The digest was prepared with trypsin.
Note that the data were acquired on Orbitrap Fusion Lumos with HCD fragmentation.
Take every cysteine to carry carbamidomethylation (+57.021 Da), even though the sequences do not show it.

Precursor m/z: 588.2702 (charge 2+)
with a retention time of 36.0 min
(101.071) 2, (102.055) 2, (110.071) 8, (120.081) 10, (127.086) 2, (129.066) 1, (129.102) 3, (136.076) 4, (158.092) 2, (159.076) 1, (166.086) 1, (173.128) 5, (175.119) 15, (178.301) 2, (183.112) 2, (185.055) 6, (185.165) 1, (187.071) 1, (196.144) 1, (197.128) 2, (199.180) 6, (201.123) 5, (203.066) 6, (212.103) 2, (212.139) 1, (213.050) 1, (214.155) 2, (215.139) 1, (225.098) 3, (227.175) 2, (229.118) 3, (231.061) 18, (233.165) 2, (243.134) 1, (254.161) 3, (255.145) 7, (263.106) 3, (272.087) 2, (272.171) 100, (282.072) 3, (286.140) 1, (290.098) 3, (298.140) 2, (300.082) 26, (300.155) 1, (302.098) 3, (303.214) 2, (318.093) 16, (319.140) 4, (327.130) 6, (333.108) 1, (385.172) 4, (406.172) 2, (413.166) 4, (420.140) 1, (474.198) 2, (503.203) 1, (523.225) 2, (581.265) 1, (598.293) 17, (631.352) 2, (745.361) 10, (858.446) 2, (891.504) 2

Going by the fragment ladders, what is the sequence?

The precursor m/z of 588.2702 at charge 2+ translates to a neutral mass of 1174.526 Da.

y ions: C-terminus first, starting mass water plus a proton (19.018):
y1 175.119: +156.101 = R
y2 272.171: +97.052 = P
y ion 598.293: +326.122 = a mass that would fit Y + Y
y ion 745.361: +147.068 = F
y ion 858.446: +113.085 = L/I
Intact peptide (MH+) less the final y ion: 317.09 = residues left unassigned

With a proton (1.007) as the starting point, the b ladder from the N-terminus reads:
b2 231.061: +230.054 = a mass that would fit D + D
b3 318.093: +87.032 = S

Result: [230.054]SLF[326.122]PR, incomplete where a mass is shown. Any L could be I.

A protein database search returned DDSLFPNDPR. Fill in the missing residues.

The gap of 230.054 is DD, calculated 230.054.
The gap of 326.122 is PND, calculated 326.123.
The whole peptide comes to 1174.525 Da, against 1174.526 measured.

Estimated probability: 0.99
Labelled peaks: 120.081 = imm F, 158.092 = y1-NH3, 173.128 = SL-CO internal, 175.119 = y1, 183.112 = SL-H2O internal, 201.123 = SL internal, 203.066 = a2, 212.103 = PN internal, 213.050 = b2-H2O, 231.061 = b2, 254.161 = y2-H2O, 255.145 = y2-NH3, 272.171 = y2, 290.098 = a3, 300.082 = b3-H2O, 318.093 = b3, 327.130 = PND internal, 413.166 = b4-H2O, 474.198 = FPND internal, 581.265 = y5-NH3, 598.293 = y5, 745.361 = y6, 858.446 = y7